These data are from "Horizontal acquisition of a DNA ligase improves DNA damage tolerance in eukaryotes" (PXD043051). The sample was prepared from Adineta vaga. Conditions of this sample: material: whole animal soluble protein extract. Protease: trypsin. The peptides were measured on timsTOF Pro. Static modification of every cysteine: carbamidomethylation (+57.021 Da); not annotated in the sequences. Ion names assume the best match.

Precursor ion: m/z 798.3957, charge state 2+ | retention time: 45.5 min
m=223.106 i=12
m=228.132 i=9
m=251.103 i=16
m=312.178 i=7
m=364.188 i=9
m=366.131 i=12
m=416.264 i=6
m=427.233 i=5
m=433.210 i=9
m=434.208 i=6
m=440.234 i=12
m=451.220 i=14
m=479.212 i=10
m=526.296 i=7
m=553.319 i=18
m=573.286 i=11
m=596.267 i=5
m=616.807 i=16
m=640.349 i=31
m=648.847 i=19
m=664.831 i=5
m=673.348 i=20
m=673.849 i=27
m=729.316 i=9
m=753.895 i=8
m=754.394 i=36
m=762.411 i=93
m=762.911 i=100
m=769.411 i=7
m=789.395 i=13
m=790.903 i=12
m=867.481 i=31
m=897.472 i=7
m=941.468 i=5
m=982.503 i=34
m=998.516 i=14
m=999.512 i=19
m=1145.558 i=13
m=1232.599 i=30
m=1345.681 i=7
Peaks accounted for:
ion	m/z
a2	223.106
int LN	228.132
b2	251.103
y2	312.178
b3	364.188
int SYD	366.131
b4-18	433.210
y3	440.234
b4	451.220
int ISYD	479.212
y4	553.319
y9^2	573.286
b5-18	596.267
y10^2	616.807
y5	640.349
y11-17^2	664.831
y11^2	673.348
y11^2 13C	673.849
b6	729.316
y6	754.394
prec-18^2	789.395
y7	867.481
y8	982.503
y9	1145.558
y10	1232.599
y11	1345.681
Hits:
- SYISYDLNSIQHR | 0.99
Precursor error: +1.8 ppm; Explained intensity: 58%; Backbone bonds with an ion: 10 of 12; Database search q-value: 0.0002; Neutral mass: 1594.777 Da; Residues the ladder does not order: S1-Y2, H12-R13